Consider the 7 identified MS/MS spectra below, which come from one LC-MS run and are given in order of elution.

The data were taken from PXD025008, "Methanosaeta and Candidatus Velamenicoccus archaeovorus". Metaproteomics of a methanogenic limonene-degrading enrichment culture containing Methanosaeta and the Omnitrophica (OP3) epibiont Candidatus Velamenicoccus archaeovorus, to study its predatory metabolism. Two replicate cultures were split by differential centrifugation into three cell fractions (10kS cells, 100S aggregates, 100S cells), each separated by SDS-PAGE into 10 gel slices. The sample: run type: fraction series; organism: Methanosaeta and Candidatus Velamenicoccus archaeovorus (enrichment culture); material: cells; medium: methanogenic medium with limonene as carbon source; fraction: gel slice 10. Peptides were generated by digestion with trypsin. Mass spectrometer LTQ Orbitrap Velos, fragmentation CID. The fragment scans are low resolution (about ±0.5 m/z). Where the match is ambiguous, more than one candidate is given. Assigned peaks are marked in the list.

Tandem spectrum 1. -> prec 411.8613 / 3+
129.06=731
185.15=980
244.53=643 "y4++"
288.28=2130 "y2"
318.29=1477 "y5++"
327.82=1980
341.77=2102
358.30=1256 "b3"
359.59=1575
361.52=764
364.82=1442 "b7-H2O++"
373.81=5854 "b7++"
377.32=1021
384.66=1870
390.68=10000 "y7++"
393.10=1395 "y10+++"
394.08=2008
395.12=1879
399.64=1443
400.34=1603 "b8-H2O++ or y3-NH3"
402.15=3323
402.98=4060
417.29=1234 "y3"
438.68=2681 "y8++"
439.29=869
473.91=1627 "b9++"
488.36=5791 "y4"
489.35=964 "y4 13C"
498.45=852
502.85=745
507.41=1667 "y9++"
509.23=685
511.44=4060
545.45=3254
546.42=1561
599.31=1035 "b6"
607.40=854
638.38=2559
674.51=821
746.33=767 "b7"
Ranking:
  GYHPSGM[+15.9949]AEIR 99%
Modifications: oxidation on M7 | Chemical formula: C52H80N16O17S | Calculated mass: 1232.5608 Da | Cleavages seen: 8 of 10

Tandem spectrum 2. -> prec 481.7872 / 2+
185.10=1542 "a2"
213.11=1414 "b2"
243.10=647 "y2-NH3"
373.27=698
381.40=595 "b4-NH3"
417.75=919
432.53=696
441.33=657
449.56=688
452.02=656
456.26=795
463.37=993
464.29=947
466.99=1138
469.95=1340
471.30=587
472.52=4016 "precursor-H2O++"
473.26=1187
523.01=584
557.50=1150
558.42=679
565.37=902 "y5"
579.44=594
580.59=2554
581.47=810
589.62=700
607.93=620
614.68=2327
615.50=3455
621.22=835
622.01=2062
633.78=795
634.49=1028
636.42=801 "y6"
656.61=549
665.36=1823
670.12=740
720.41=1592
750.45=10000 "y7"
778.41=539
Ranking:
  LVNAYAALK 90%
Modifications: none | Chemical formula: C45H75N11O12 | Calculated mass: 961.5597 Da | Cleavages seen: 3 of 8

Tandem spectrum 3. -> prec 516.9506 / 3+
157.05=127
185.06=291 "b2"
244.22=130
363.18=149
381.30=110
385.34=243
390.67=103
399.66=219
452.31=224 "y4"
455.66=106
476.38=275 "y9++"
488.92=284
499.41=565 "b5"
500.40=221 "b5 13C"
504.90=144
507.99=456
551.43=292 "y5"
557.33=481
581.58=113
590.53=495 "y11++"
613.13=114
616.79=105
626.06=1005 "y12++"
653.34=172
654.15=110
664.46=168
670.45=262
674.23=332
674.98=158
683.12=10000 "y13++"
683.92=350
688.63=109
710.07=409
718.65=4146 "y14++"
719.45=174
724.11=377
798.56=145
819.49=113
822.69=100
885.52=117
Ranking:
  IANAEVESALVAHPK 99%
Modifications: none | Chemical formula: C68H113N19O22 | Calculated mass: 1547.8308 Da | Cleavages seen: 8 of 14

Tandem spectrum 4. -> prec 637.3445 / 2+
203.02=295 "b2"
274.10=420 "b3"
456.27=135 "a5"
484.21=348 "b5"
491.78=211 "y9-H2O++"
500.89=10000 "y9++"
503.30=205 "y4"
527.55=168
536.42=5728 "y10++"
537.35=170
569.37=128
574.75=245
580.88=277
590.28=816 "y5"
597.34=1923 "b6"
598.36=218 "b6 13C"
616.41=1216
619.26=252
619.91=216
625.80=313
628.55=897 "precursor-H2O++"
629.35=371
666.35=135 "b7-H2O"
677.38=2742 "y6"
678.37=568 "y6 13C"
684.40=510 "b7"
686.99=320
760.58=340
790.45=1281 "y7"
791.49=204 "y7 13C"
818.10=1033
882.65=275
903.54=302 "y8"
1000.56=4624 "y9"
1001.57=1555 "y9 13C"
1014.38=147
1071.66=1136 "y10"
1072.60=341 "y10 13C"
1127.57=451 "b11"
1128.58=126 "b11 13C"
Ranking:
  AMAPLLSSDQLK 99%
Modifications: none | Chemical formula: C55H96N14O18S | Calculated mass: 1272.6748 Da | Cleavages seen: 8 of 11

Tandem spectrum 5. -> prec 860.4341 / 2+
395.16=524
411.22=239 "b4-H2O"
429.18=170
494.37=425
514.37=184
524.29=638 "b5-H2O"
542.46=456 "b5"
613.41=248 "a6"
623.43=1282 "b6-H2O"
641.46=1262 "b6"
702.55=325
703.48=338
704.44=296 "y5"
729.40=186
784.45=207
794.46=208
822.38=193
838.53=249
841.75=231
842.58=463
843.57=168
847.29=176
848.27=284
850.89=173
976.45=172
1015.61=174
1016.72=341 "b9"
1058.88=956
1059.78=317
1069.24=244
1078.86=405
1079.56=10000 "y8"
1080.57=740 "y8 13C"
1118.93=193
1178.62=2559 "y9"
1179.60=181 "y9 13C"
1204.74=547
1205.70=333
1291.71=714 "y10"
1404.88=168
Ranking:
  ESVLLVPDYQWQDK 90%
Modifications: none | Chemical formula: C79H118N18O25 | Calculated mass: 1718.8516 Da | Cleavages seen: 4 of 13

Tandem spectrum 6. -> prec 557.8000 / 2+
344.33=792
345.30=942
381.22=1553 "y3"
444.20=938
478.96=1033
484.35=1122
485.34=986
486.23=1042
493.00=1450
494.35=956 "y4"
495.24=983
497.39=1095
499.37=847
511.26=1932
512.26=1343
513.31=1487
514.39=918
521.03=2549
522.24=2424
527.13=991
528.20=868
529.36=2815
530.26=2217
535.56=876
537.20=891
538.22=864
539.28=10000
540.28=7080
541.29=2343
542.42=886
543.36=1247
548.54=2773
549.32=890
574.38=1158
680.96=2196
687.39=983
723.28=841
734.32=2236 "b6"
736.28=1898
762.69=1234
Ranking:
  VFLFNIFSQ 85%
Modifications: none | Chemical formula: C56H79N11O13 | Calculated mass: 1113.5859 Da | Cleavages seen: 2 of 8

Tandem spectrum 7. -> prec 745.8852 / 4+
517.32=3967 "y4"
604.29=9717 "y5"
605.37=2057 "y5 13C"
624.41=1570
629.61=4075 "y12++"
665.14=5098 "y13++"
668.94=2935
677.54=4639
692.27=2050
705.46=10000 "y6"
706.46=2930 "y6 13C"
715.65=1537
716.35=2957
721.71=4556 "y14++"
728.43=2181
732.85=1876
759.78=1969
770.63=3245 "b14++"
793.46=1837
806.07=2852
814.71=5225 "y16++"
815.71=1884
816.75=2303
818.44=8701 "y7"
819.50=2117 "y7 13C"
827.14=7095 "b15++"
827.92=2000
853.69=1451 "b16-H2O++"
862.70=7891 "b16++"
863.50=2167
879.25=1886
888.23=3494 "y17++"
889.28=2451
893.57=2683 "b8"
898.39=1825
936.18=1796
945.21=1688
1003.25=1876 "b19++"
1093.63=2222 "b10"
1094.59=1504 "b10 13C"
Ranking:
  IFSSTDLESLLM[+15.9949]GELAPLASAITSDINR 90%
Modifications: oxidation on M12 | Chemical formula: C129H214N32O46S | Calculated mass: 2979.5111 Da | Cleavages seen: 12 of 27